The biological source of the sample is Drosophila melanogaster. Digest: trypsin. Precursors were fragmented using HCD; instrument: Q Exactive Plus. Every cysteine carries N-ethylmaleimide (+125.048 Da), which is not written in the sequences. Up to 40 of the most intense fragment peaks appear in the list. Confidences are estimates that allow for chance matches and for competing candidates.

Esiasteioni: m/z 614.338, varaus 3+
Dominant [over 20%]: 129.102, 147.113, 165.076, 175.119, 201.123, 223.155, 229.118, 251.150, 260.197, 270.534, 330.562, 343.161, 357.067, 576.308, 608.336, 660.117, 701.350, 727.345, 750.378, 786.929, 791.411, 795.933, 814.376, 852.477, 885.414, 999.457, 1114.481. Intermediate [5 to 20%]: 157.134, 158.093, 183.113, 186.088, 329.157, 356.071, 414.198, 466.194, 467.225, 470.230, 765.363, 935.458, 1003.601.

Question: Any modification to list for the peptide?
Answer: No modifications to list.

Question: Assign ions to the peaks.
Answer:
ion	m/z
y1-H2O	129.102
y1	147.113
int. AGG	186.088
a2	223.155
b2	251.150
y2	260.197
b9 2+	470.230
b11 2+	576.308
p-H2O 3+	608.336
b7	701.350
y15-H2O 2+	786.929
b15 2+	791.411
y15 2+	795.933
y16 2+	852.477
y9	1003.601

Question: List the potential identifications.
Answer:
  HIAGGQHHTVILTTDLK (99%)

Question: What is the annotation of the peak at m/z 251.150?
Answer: Identity of m/z 251.150: b2 - the first 2 residues (HI), charge 1+.

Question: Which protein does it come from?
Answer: Regulator of chromosome condensation (Rcc1, P25171), residues 297 to 313.